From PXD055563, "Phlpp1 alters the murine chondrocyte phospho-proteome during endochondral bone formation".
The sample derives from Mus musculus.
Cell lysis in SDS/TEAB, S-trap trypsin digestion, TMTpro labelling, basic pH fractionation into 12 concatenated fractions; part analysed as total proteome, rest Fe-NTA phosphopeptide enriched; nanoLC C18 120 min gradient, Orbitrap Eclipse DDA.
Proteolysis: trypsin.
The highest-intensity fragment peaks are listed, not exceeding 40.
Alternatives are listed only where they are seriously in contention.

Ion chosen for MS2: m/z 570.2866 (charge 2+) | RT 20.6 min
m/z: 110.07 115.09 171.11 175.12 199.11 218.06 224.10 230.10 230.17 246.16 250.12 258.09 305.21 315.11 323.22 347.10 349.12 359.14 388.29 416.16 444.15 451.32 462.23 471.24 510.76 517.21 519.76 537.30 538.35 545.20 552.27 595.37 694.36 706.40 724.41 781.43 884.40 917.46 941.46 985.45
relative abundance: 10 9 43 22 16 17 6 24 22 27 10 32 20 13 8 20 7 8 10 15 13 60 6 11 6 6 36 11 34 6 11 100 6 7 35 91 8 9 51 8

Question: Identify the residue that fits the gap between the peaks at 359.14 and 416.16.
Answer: They sit 57.02 apart, and that matches glycine (G) (residue mass 57.02).

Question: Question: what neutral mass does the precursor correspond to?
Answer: The neutral mass is 1138.559 Da, from (m/z − 1.00728) × 2.

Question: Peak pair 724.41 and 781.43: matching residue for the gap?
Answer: The difference is 57.02, which corresponds to glycine (G), residue mass 57.02.

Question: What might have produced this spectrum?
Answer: TPC(+57.02)GEGSK(+304.21)
Conf.: 0.99

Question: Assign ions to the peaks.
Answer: 171.11 is a2, 199.11 is b2, 218.06 is int. C(+57.02)G, 230.10 is int. PC(+57.02)-CO, 258.09 is int. PC(+57.02), 305.21 is tag ion, 315.11 is int. PC(+57.02)G, 347.10 is int. C(+57.02)GE, 359.14 is b3, 416.16 is b4, 444.15 is int. PC(+57.02)GE, 451.32 is y1, 462.23 is y6-H2O 2+, 471.24 is y6 2+, 510.76 is y7-H2O 2+, 517.21 is a5, 519.76 is y7 2+, 538.35 is y2, 545.20 is b5, 595.37 is y3, 706.40 is y4-H2O, 724.41 is y4, 781.43 is y5, 941.46 is y6

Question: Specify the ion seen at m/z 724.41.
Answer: m/z 724.41 is labelled y4, which refers to the last 4 residues (EGSK), charge 1+.

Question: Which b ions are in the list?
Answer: b2, b3, b4 and b5.